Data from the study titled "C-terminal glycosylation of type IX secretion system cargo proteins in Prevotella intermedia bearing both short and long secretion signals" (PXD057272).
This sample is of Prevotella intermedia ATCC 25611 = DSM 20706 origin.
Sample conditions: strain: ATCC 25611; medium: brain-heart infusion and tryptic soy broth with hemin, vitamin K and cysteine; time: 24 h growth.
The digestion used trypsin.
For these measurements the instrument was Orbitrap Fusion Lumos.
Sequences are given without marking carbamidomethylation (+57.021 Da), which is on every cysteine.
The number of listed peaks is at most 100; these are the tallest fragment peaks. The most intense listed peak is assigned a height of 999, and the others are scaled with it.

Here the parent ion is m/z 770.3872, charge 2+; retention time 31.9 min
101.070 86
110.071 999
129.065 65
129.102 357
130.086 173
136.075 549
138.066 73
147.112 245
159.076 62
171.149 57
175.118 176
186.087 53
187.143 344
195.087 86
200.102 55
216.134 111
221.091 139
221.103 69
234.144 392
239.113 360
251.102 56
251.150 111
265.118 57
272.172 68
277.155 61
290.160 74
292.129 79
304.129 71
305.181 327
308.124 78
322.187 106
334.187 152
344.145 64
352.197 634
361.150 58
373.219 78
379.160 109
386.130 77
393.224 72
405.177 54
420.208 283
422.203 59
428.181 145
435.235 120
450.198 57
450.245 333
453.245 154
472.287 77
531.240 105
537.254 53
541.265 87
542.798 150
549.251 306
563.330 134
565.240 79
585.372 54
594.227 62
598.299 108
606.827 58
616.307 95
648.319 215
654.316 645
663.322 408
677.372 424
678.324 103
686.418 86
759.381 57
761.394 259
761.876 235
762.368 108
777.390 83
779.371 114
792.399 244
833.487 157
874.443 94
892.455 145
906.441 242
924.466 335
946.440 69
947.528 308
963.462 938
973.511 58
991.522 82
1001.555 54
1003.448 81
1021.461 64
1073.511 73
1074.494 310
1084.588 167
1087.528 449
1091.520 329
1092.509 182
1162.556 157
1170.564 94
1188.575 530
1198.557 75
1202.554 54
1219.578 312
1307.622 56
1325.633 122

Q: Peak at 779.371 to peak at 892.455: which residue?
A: It works out to 113.084, which fits leucine or isoleucine (L/I) (residue mass 113.084).

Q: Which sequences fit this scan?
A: TLHTYYLVEDASK
Assignment confidence: near certain

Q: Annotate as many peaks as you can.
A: {"110.071": "immonium H", "129.102": "y1-H2O", "130.086": "y1-NH3", "136.075": "immonium Y", "147.112": "y1", "187.143": "a2", "216.134": "y2-H2O", "221.103": "internal HT-H2O", "234.144": "y2", "239.113": "internal HT", "251.150": "internal LH", "265.118": "internal TY", "277.155": "internal YL", "305.181": "y3", "334.187": "b3-H2O", "344.145": "internal VED", "352.197": "b3", "420.208": "y4", "428.181": "internal TYY", "435.235": "b4-H2O", "453.245": "b4", "531.240": "y5-H2O", "541.265": "internal TYYL", "549.251": "y5", "565.240": "internal HTYY", "598.299": "b5-H2O", "616.307": "b5", "648.319": "y6", "654.316": "y11-H2O(2+)", "663.322": "y11(2+)", "761.876": "prec-NH3(2+)", "779.371": "b6", "874.443": "b7-H2O", "892.455": "b7", "924.466": "y8", "973.511": "b8-H2O", "991.522": "b8", "1087.528": "y9", "1170.564": "y10-H2O", "1188.575": "y10", "1307.622": "y11-H2O", "1325.633": "y11"}
Another precursor seems to contribute: ASYGAQGNDNIGAFR (2+, m/z 770.86): b2 159.076, y1 175.118, y2 322.187, b4 379.160, y3 393.224, b5 450.198, y4 450.245, y5 563.330, y6 677.372, y7 792.399, y8 906.441, y9 963.462, y10 1091.520, y11 1162.556, y12 1219.578